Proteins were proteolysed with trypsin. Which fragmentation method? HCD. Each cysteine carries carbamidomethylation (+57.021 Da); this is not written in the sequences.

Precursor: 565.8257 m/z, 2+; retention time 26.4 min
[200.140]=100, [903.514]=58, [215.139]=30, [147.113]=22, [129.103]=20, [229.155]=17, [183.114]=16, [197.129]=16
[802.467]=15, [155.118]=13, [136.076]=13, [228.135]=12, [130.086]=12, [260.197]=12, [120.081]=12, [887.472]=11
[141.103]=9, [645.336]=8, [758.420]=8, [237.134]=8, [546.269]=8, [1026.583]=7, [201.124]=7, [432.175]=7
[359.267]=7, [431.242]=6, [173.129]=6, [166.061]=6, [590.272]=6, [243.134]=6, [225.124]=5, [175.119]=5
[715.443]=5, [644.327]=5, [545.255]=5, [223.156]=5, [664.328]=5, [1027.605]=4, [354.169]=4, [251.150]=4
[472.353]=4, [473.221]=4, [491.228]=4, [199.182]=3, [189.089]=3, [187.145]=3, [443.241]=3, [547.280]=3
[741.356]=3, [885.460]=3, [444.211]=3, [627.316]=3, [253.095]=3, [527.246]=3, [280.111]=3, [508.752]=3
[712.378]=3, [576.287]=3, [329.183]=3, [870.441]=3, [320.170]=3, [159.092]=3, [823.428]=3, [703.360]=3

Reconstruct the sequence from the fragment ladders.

Taking the precursor at m/z 565.8257 with its charge of 2+, we get a neutral mass of 1129.637 Da.

The y ladder begins at 19.018 (water plus a proton) and is read from the C-terminus:
y1 147.113: +128.095 = K
y2 260.197: +113.084 = L/I
y3 359.267: +99.070 = V
y4 472.353: +113.086 = L/I
y6 715.443: +243.090 = a mass that would fit D + Q, or E + N, or G + W
y7 802.467: +87.024 = S
y8 903.514: +101.047 = T
Remaining mass between the last y ion and MH+: 227.13 = a mass that would fit A + R, or L/I + N, or Q + V

b series, N-terminal end first, starting from the mass of a proton (1.007):
b2 228.135: +227.128 = a mass that would fit A + R, or L/I + N, or Q + V
b3 329.183: +101.048 = T

Together the steps give <227.128>TS<243.090>LVLK, with each open stretch written as its mass. Leu and Ile weigh the same, so both are written L.

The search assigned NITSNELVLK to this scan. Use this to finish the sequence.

The gap of 227.128 is NI, calculated 227.127.
The gap of 243.090 is NE, calculated 243.086.
The whole peptide comes to 1129.634 Da, against 1129.637 measured.

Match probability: 99%
Fragment ions: y1-18 129.103; y1-17 130.086; y1 147.113; internal IT-28 187.145; internal TS 189.089; internal IT-18 197.129; a2 200.140; internal IT 215.139; internal EL-18 225.124; b2 228.135; internal EL 243.134; y2 260.197; b3 329.183; y3 359.267; internal TSNE 432.175; internal SNEL 444.211; y4 472.353; y6 715.443; y7 802.467; y8 903.514